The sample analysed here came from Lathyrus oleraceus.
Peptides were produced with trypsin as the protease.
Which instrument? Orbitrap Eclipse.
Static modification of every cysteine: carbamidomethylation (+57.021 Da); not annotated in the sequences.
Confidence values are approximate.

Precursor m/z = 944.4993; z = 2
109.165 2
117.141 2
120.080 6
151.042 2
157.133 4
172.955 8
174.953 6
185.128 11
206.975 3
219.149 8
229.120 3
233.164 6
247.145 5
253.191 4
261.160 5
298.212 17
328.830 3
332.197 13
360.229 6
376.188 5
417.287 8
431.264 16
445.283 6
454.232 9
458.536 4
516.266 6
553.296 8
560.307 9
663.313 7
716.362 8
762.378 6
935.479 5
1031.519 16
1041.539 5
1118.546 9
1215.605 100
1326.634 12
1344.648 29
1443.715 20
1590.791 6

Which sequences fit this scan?
IALFVEPSPFAYVSGYK
Chance of being right: 0.99

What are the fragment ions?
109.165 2 n/a
117.141 2 n/a
120.080 6 imm. F
151.042 2 n/a
157.133 4 a2
172.955 8 n/a
174.953 6 n/a
185.128 11 b2
206.975 3 n/a
219.149 8 int FV-CO
229.120 3 int VE
233.164 6 int LF-CO
247.145 5 int FV
253.191 4 n/a
261.160 5 int LF
298.212 17 b3
328.830 3 n/a
332.197 13 int ALF
360.229 6 int LFV
376.188 5 int FVE
417.287 8 a4
431.264 16 int ALFV
445.283 6 b4
454.232 9 y4
458.536 4 n/a
516.266 6 y9++
553.296 8 y5
560.307 9 n/a
663.313 7 int PSPFAY
716.362 8 y6
762.378 6 n/a
935.479 5 precursor-H2O++
1031.519 16 y9
1041.539 5 n/a
1118.546 9 y10
1215.605 100 y11
1326.634 12 y12-H2O
1344.648 29 y12
1443.715 20 y13
1590.791 6 y14

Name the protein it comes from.
Sulfoquinovosyl transferase sqd2 (KIW84_034248, A0A9D4XY39, Pisum sativum), residues 106 to 122.